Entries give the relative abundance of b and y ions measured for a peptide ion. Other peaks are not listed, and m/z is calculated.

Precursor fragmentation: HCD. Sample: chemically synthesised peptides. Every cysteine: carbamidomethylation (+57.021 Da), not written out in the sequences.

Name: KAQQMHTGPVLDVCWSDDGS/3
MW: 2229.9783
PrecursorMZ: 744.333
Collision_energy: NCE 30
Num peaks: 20
106.0499 24 y1
110.0708 33 imm H
163.0713 18 y2
200.1394 8 b2
278.0983 8 y3
328.1979 5 b3
480.1573 17 y5
490.2426 10 b9++
539.7767 39 b10++
596.3188 24 b11++
653.8323 100 b12++
703.3665 56 b13++
724.3559 14 b6
783.3818 65 b14++
825.4036 10 b7
876.4214 22 b15++
882.4250 11 b8
977.4509 9 b17++
1078.5463 10 b10
1306.6572 8 b12

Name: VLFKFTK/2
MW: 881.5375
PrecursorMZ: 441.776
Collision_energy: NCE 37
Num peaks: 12
147.1128 38 y1
213.1598 27 b2
248.1605 51 y2
262.1656 1 y4++
335.6998 7 y5++
392.2418 10 y6++
395.2289 100 y3
523.3239 34 y4
635.3915 2 b5
670.3923 47 y5
736.4392 1 b6
783.4763 16 y6

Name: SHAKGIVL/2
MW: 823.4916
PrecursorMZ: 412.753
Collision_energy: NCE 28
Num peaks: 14
132.1019 55 y1
225.0982 95 b2
231.1703 46 y2
296.1353 23 b3
297.6715 18 b6++
347.2057 44 b7++
369.2371 31 y7++
424.2303 12 b4
481.2518 31 b5
529.3708 6 y5
594.3358 100 b6
600.4079 45 y6
693.4042 57 b7
737.4669 2 y7

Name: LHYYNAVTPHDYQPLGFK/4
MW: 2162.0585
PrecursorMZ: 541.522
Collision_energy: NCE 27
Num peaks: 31
147.1128 5 y1
251.1503 18 b2
281.1734 18 y5++
294.1812 5 y2
346.1635 12 b5++
351.2027 19 y3
381.6821 11 b6++
414.2136 16 b3
431.2163 2 b7++
464.2867 7 y4
467.9102 1 y12+++
481.7402 3 b8++
552.7773 100 y9++
561.3395 49 y5
577.2769 10 b4
601.3036 68 y10++
651.8275 58 y11++
656.3094 5 b11++
689.3981 2 y6
691.3198 32 b5
701.3617 21 y12++
736.8802 11 y13++
737.8411 12 b12++
762.3569 63 b6
801.8704 9 b13++
852.4614 6 y7
861.4254 5 b7
962.4730 1 b8
967.4883 13 y8
1104.5472 5 y9
1201.6000 5 y10

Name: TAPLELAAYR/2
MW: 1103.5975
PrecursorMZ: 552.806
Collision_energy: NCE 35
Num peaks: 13
173.0921 23 b2
175.1190 25 y1
270.1448 5 b3
338.1823 6 y2
409.2194 17 y3
418.2372 2 y7++
466.7636 78 y8++
480.2565 43 y4
502.2822 2 y9++
593.3406 48 y5
722.3832 100 y6
835.4672 46 y7
932.5200 38 y8

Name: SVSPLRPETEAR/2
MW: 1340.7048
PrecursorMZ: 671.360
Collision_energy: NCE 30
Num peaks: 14
175.1190 24 y1
187.1077 14 b2
246.1561 100 y2
274.1397 7 b3
476.2463 18 y4
534.7935 7 y9++
578.3094 8 y10++
627.8437 2 y11++
640.3777 12 b6
702.3417 37 y6
866.4730 13 b8
1068.5796 14 y9
1096.5634 98 b10
1167.6005 13 b11

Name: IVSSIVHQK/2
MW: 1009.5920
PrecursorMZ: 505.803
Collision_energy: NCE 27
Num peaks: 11
147.1128 20 y1
213.1598 27 b2
275.1714 3 y2
399.7271 11 y7++
412.2303 5 y3
449.2613 15 y8++
511.2987 4 y4
624.3828 3 y5
711.4148 10 y6
798.4468 100 y7
897.5153 10 y8

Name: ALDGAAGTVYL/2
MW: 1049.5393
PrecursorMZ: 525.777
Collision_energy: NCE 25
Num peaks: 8
132.1019 43 y1
185.1284 42 b2
300.1554 32 b3
751.3985 22 y8
756.3887 9 b9
866.4254 100 y9
919.4520 32 b10
979.5095 4 y10

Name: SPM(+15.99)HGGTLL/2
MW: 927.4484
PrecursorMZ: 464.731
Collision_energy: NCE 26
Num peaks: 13
132.1019 74 y1
185.0921 3 b2
245.1860 23 y2
342.6421 14 b7++
399.1842 33 b8++
421.2155 10 y8++
469.1864 5 b4
526.2078 3 b5
583.2293 5 b6
597.3355 1 y6
684.2770 79 b7
744.3709 5 y7
797.3610 100 b8

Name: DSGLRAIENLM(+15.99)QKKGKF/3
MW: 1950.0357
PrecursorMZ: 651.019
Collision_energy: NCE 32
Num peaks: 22
166.0863 100 y1
203.0663 5 b2
294.1812 7 y2
351.2027 7 y3
421.7220 4 b8++
441.7469 3 y7++
478.7434 8 b9++
479.2976 8 y4
498.2890 8 y8++
535.2855 9 b10++
555.3104 4 y9++
600.3100 7 b6
607.3926 4 y5
713.3940 10 b7
735.4512 9 y6
800.9274 6 b14++
829.4382 6 b15++
842.4366 19 b8
882.4866 9 y7
893.4857 7 b16++
956.4796 28 b9
1069.5636 7 b10

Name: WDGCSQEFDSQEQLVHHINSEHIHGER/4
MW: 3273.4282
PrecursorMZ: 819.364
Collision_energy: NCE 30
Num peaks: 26
175.1190 48 y1
302.1135 14 b2
359.1350 15 b3
361.1830 40 y3
374.6961 14 y6++
498.2419 96 y4
596.2969 10 y10++
611.3260 37 y5
664.8264 76 y11++
733.3558 100 y12++
748.3849 46 y6
782.8900 38 y13++
804.7195 18 y20+++
839.4321 11 y14++
863.2988 10 b7
877.4275 13 y7
903.4613 16 y15++
964.4595 14 y8
967.9826 45 y16++
1075.5280 61 y18++
1078.5024 80 y9
1133.0414 58 y19++
1191.5865 52 y10
1206.5756 39 y20++
1328.6454 45 y11
1465.7043 30 y12

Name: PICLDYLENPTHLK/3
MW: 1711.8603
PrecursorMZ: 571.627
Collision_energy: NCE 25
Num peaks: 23
147.1128 17 y1
211.1441 20 b2
260.1969 8 y2
298.1818 21 y5++
355.2032 24 y6++
371.1747 11 b3
397.2558 6 y3
419.7245 9 y7++
476.2665 9 y8++
484.2588 9 b4
498.3035 9 y4
557.7982 10 y9++
595.3562 92 y5
599.2858 55 b5
671.8537 10 y11++
709.3992 61 y6
751.8690 46 y12++
762.3491 100 b6
783.8847 7 b13++
808.4111 40 y13++
838.4418 45 y7
875.4332 33 b7
1004.4758 17 b8